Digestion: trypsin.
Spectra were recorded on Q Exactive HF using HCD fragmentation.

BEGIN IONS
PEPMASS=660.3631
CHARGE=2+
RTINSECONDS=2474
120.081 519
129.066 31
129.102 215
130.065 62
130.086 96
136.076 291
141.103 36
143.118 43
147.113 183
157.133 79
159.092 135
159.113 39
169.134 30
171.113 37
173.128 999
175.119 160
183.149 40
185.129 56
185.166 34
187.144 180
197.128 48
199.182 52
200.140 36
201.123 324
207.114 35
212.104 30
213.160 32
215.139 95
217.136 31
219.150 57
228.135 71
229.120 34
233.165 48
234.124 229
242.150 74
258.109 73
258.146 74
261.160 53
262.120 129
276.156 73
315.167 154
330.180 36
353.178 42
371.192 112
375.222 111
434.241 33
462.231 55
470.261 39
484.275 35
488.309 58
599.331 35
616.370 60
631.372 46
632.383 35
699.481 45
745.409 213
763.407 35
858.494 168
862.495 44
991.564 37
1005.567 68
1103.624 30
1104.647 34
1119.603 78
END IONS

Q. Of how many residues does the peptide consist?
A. Length: 11 residues.

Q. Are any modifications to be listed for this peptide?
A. No modification to report.

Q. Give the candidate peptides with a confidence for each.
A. SLNFIEQIVEK
Posterior probability: 0.99

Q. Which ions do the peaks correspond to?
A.
120.081: imm. F
129.102: y1-H2O
130.086: y1-NH3
147.113: y1
173.128: a2
185.166: internal IV-CO
200.140: internal LN-CO
201.123: b2
213.160: internal IV
228.135: internal LN
229.120: internal VE
233.165: internal FI-CO
234.124: internal NF-CO
242.150: internal QI
258.109: internal EQ
258.146: y2-H2O
261.160: internal FI
262.120: internal NF
276.156: y2
315.167: b3
371.192: internal IEQ
375.222: y3
434.241: a4
462.231: b4
470.261: internal EQIV
484.275: internal IEQI
488.309: y4
616.370: y5
745.409: y6
858.494: y7
1005.567: y8
1119.603: y9

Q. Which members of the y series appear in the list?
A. y1, y2, y3, y4, y5, y6, y7, y8 and y9.